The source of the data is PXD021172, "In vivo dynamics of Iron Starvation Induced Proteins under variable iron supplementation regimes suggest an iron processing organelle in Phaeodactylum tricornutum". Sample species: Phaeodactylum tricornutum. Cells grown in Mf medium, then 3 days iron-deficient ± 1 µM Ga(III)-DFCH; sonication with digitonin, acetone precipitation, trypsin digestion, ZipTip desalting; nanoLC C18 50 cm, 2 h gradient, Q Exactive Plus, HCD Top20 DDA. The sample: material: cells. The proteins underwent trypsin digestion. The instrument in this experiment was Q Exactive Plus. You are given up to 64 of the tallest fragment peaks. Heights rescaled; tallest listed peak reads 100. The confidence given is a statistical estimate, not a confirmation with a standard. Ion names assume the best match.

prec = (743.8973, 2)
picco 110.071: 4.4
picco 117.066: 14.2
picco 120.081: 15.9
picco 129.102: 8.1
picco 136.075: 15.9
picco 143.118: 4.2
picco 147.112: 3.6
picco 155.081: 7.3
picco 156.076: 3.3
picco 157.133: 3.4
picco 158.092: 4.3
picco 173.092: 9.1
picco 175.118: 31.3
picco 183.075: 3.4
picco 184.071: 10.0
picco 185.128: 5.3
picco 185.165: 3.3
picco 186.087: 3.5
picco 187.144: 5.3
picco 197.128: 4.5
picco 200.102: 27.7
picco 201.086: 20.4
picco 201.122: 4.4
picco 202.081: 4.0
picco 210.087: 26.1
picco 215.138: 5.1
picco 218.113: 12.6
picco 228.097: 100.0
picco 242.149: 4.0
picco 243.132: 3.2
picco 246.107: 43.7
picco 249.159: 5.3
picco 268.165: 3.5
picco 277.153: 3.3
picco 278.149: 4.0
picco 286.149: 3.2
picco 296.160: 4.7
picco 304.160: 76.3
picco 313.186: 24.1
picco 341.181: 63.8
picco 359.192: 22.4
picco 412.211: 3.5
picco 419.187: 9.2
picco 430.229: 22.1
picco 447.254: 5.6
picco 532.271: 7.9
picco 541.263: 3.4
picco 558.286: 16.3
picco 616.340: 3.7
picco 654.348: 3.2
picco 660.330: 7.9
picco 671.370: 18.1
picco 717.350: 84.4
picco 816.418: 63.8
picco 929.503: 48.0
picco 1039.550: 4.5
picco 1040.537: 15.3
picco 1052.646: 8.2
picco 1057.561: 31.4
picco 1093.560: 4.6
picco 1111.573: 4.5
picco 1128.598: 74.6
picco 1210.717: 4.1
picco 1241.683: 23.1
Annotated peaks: y1 +R = 175.118, y2 +E = 304.160, y3 +D = 419.187, y4 +L = 532.271, y5 +Q = 660.330, y6 +G = 717.350, y7 +V = 816.418, y8 +L = 929.503, y9 +Q = 1057.561, y10 +A = 1128.598, y11 +I = 1241.683, b2 +[+57.0215]-ST = 246.107, b3 +I = 359.192, b4 +A = 430.229, b5 +Q = 558.286, b6 +L = 671.370, y1-NH3 = 158.092, y2-H2O = 286.149, y9-H2O = 1039.550, y9-NH3 = 1040.537, y10-NH3 = 1111.573, b2-H2O = 228.097, b3-H2O = 341.181, b5-NH3 = 541.263, b6-NH3 = 654.348, a1 = 117.066, a2 = 218.113, int IA-CO = 157.133, int IA = 185.128, int GQ = 186.087, int TI-CO = 187.144, int TI-H2O = 197.128, int AQ = 200.102, int TI = 215.138, int QL = 242.149, int IAQ = 313.186
Putative peptide: [+57.0215]-STIAQLVGQLDER [0.70]
Neutral mass: 1485.780 Da